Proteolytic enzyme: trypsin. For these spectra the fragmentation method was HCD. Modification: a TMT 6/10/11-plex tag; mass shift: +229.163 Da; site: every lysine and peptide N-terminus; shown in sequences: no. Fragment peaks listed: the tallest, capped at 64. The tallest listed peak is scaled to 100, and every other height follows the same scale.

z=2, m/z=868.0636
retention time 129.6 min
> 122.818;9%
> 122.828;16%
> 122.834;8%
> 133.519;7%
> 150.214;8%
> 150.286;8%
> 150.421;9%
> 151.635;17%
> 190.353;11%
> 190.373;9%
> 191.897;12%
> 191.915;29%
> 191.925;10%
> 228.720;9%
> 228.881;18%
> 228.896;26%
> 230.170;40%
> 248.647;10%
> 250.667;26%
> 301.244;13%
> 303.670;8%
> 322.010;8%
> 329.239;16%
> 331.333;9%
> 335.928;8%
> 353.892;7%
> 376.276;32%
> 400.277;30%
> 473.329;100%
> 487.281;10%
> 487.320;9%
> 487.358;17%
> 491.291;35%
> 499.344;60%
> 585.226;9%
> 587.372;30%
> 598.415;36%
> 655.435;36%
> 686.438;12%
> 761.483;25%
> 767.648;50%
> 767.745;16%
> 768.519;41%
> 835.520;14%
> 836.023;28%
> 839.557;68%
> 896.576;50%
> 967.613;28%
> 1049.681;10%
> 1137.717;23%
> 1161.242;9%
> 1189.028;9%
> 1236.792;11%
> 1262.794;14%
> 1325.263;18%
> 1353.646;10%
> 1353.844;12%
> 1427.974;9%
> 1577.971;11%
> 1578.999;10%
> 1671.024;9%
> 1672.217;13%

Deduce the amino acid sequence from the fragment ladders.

Precursor (2+) at m/z 868.0636: neutral mass 1734.113 Da.

y series, read from the C-terminus, beginning at water plus a proton (19.018):
y1 376.276: +357.258 = K(+229.16)
y2 473.329: +97.053 = P
y3 587.372: +114.043 = N
y4 686.438: +99.066 = V
y6 896.576: +210.138 = a gap that could be L/I + P
y7 967.613: +71.037 = A
y9 1137.717: +170.104 = a gap that could be A + V, or G + L/I
y10 1236.792: +99.075 = V
Interval from the last y ion to the full peptide (MH+): 498.33 = unidentified residues

Starting from a proton (1.007), the b series reads from the N-terminus:
b1 329.239: +328.232 = V with the terminal +229.16
b2 400.277: +71.038 = A
b3 499.344: +99.067 = V
b4 598.415: +99.071 = V
b5 655.435: +57.020 = G
b6 768.519: +113.084 = L/I
b7 839.557: +71.038 = A
b ion 1262.794: +423.237 = unidentified residues
Gap between the last b ion and the whole peptide (MH+, less water): 454.32 = a gap that could be K(+229.16) + P

Sequence with mass gaps: VAVVGLA(210.138 Da)VNPK. I and L are not distinguished.

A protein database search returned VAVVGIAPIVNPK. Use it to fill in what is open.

PI weighs 210.137, for the gap of 210.138.
Total: 1734.117 Da calculated, 1734.113 Da from the precursor.

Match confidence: 0.99
Fragment annotation: 376.276 y1+; 473.329 y2+; 587.372 y3+; 686.438 y4+; 896.576 y6+; 967.613 y7+; 1137.717 y9+; 1236.792 y10+; 329.239 b1+; 400.277 b2+; 499.344 b3+; 598.415 b4+; 655.435 b5+; 768.519 b6+; 839.557 b7+; 1262.794 b11+; 301.244 a1+; 230.170 whole tag